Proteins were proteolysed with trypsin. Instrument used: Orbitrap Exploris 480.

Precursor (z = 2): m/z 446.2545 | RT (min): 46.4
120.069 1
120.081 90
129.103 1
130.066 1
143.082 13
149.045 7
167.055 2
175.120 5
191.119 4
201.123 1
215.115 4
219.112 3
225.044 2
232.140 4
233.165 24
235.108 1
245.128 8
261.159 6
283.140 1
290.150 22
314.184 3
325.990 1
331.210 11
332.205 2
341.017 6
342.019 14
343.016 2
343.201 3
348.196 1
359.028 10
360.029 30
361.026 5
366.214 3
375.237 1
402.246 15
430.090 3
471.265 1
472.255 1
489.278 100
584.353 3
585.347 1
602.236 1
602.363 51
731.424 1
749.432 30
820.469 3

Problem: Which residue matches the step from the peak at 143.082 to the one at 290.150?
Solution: A gap of 147.068 fits phenylalanine (F), residue mass 147.068.

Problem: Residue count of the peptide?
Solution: 9 residues.

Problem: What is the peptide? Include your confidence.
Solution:
* AAFLSAVGR, probability 99%

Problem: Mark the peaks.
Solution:
120.08  imm(F)
143.08  b2
175.12  y1
191.12  int. AF-CO
201.12  int. LS
215.12  y2-NH3
219.11  int. AF
232.14  y2
233.17  int. FL-CO
261.16  int. FL
290.15  b3
314.18  y3-NH3
331.21  y3
366.21  y7-H2O++
402.25  y4
471.27  y5-H2O
472.26  b5-H2O
489.28  y5
584.35  y6-H2O
602.36  y6
731.42  y7-H2O
749.43  y7
820.47  y8

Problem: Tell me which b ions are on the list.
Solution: b2 and b3.

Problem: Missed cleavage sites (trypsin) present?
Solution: None present.